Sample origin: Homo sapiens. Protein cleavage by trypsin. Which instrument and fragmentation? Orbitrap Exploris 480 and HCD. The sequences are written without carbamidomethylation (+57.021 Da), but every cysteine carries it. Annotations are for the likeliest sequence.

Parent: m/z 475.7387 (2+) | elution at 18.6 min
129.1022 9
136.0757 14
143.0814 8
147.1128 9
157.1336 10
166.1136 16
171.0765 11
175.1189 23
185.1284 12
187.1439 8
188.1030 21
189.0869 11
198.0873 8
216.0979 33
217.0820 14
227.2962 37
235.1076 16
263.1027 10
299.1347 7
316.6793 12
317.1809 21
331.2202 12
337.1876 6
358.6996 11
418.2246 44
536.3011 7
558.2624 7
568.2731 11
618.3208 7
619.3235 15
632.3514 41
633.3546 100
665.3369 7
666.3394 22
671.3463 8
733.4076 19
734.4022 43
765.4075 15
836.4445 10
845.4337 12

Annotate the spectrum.
175.1189 (y1) | 235.1076 (a2) | 263.1027 (b2) | 331.2202 (y2) | 418.2246 (y6²⁺) | 558.2624 (y4-NH3) | 671.3463 (y5-NH3)

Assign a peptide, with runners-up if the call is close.
DFLEDRR
Certainty: 98%

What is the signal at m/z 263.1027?
m/z 263.1027 corresponds to b2, i.e. the first 2 residues (DF), charge 1+.

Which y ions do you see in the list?
y1, y2 and y6.